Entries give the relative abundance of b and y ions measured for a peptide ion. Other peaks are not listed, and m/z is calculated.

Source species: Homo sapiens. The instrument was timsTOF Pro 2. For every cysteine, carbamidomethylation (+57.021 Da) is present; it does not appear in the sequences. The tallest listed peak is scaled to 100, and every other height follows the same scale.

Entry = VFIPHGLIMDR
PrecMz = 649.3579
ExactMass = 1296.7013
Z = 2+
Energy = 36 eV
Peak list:
(938.488, 100.0)(y8+) (704.376, 62.0)(y6+) (647.354, 58.3)(y5+) (594.340, 55.1)(b5+) (841.435, 52.6)(y7+)
(534.270, 49.8)(y4+) (1051.572, 38.5)(y9+) (651.361, 37.6)(b6+) (247.144, 22.3)(b2+)

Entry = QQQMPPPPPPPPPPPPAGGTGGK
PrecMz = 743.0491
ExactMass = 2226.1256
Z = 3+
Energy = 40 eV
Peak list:
(371.198, 100.0)(y9++) (468.251, 96.7)(y11++) (565.304, 82.5)(y13++) (613.276, 67.3)(b5+) (516.777, 65.4)(y12++)
(710.883, 64.9)(y16++) (1129.600, 63.5)(y13+) (662.356, 61.2)(y15++) (385.183, 60.7)(b3+) (904.435, 59.7)(b8+)
(935.495, 54.0)(y11+) (516.224, 48.3)(b4+) (759.409, 47.9)(y17++) (1032.547, 46.9)(y12+) (1001.487, 46.4)(b9+)
(1323.706, 45.5)(y15+) (838.442, 40.3)(y10+) (856.462, 36.0)(y19++) (710.329, 35.1)(b6+) (807.382, 35.1)(b7+)
(1226.653, 34.6)(y14+) (741.389, 30.8)(y9+) (613.830, 11.9)(y14++)

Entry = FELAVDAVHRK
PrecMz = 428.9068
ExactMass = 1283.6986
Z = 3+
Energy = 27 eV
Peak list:
(610.378, 100.0)(y5+) (725.405, 82.8)(y6+) (504.801, 79.0)(y9++) (412.741, 70.9)(y7++) (363.206, 63.9)(y6++)
(560.308, 60.7)(b5+) (303.214, 59.3)(y2+) (440.273, 57.2)(y3+) (539.341, 51.6)(y4+) (824.474, 48.4)(y7+)
(448.259, 47.4)(y8++) (390.202, 37.5)(b3+) (895.511, 36.8)(y8+) (569.322, 35.4)(y10++) (675.335, 21.4)(b6+)
(845.440, 16.5)(b8+)

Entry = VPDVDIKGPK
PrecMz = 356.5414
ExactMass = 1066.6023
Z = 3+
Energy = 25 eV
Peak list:
(484.774, 100.0)(y9++) (756.461, 70.1)(y7+) (301.187, 64.7)(y3+) (429.282, 56.4)(y4+) (657.393, 43.6)(y6+)
(871.488, 33.9)(y8+) (244.166, 18.9)(y2+)

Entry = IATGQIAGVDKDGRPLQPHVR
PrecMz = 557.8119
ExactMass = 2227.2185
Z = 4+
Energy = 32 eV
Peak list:
(822.950, 100.0)(y15++) (530.312, 96.4)(y9++) (879.492, 78.7)(y16++) (651.873, 60.5)(y11++) (411.246, 58.7)(y3+)
(587.826, 39.2)(y10++) (508.299, 38.1)(y4+) (471.256, 34.7)(b5+) (709.387, 34.2)(y12++) (691.873, 32.6)(b14++)
(846.494, 32.6)(y7+) (972.032, 32.0)(y18++) (636.358, 31.3)(y5+) (749.442, 23.6)(y6+) (787.432, 23.6)(y14++)
(796.941, 23.6)(b16++) (584.340, 22.2)(b6+) (1002.596, 21.5)(y8+) (943.521, 16.3)(y17++) (527.798, 13.1)(b11++)
(343.198, 5.7)(b4+)

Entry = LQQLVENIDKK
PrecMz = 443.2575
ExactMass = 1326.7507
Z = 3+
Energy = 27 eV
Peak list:
(746.404, 100.0)(y6+) (370.208, 55.1)(b3+) (479.782, 54.1)(y8++) (242.150, 51.1)(b2+) (503.319, 41.1)(y4+)
(390.235, 36.8)(y3+) (845.473, 35.7)(y7+) (607.841, 30.4)(y10++) (617.362, 28.8)(y5+) (275.208, 23.7)(y2+)
(711.404, 6.5)(b6+)

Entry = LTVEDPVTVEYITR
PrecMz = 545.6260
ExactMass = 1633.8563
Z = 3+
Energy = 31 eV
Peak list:
(881.473, 100.0)(y7+) (552.314, 90.5)(y4+) (681.357, 89.6)(y5+) (539.301, 59.8)(y9++) (443.250, 54.1)(b4+)
(655.330, 46.9)(b6+) (780.425, 31.1)(y6+) (754.398, 29.1)(b7+) (1077.594, 28.1)(y9+) (980.541, 25.3)(y8+)
(855.446, 22.6)(b8+) (558.277, 18.9)(b5+)

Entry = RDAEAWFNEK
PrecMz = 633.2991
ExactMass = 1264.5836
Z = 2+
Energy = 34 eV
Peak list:
(723.346, 100.0)(y5+) (1109.490, 93.9)(y9+) (537.267, 92.7)(y4+) (876.400, 83.0)(b7+) (729.331, 80.0)(b6+)
(390.198, 78.8)(y3+) (543.252, 67.3)(b5+) (472.215, 64.3)(b4+) (923.426, 63.6)(y7+) (1119.485, 63.6)(b9+)
(794.383, 52.1)(y6+) (343.172, 47.9)(b3+) (994.463, 42.4)(y8+)

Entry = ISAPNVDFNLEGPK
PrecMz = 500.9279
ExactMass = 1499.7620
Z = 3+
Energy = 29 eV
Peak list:
(483.256, 100.0)(b5+) (804.425, 93.6)(y7+) (301.187, 80.2)(y3+) (657.357, 73.3)(y6+) (1132.563, 61.2)(y10+)
(430.230, 60.8)(y4+) (582.325, 60.4)(b6+) (697.352, 55.2)(b7+) (919.452, 53.9)(y8+) (369.213, 42.7)(b4+)
(244.166, 31.5)(y2+) (543.314, 13.4)(y5+)

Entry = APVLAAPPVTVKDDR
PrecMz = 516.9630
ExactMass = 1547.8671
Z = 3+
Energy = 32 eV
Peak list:
(632.336, 100.0)(y5+) (290.146, 77.9)(y2+) (929.505, 73.6)(y8+) (513.783, 66.5)(y9++) (733.384, 50.6)(y6+)
(268.166, 34.8)(b3+) (533.268, 34.6)(y4+) (1026.558, 34.6)(y9+) (405.173, 34.4)(y3+) (549.301, 30.7)(y10++)
(523.324, 30.3)(b6+) (641.362, 29.4)(y12++) (316.672, 28.9)(y5++) (584.820, 26.2)(y11++) (367.196, 24.8)(y6++)
(465.256, 24.2)(y8++) (381.250, 22.6)(b4+) (717.429, 18.7)(b8+) (1097.595, 16.8)(y10+) (452.287, 16.0)(b5+)
(832.452, 11.9)(y7+)

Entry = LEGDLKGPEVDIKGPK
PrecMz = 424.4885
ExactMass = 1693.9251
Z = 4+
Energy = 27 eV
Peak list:
(491.782, 100.0)(y9++) (656.361, 63.3)(b6+) (301.187, 60.7)(y3+) (657.393, 54.9)(y6+) (520.293, 53.1)(y10++)
(429.282, 50.2)(y4+) (415.182, 49.8)(b4+) (698.396, 49.5)(y13++) (584.340, 48.7)(y11++) (1039.578, 46.9)(y10+)
(378.734, 36.4)(y7++) (470.243, 32.0)(b9++) (542.366, 28.7)(y5+) (810.436, 27.3)(b8+) (756.461, 18.9)(y7+)